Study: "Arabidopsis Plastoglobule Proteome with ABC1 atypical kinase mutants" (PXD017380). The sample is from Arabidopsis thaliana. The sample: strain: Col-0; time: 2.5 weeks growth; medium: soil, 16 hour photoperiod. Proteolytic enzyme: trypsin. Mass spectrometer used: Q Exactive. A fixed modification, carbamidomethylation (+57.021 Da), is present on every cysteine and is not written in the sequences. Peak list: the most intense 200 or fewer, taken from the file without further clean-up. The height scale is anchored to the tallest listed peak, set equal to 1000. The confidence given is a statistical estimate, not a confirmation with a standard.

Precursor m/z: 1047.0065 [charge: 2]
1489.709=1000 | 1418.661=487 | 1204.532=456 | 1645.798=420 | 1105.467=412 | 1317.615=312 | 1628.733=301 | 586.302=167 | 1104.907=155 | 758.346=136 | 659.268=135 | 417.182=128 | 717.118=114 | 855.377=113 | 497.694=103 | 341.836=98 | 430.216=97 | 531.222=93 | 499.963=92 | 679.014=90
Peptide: AATGFGVATLVEW(+31.99)VQNHSSS
Confidence: 40%
Precursor neutral mass: 2091.998 Da
Labelled peaks: [(417.182, "y4"), (531.222, "y5"), (659.268, "y6"), (758.346, "y7"), (1105.467, "y9"), (1204.532, "y10"), (1317.615, "y11"), (1418.661, "y12"), (1489.709, "y13"), (1645.798, "y15"), (430.216, "b5-18"), (586.302, "b7-18")]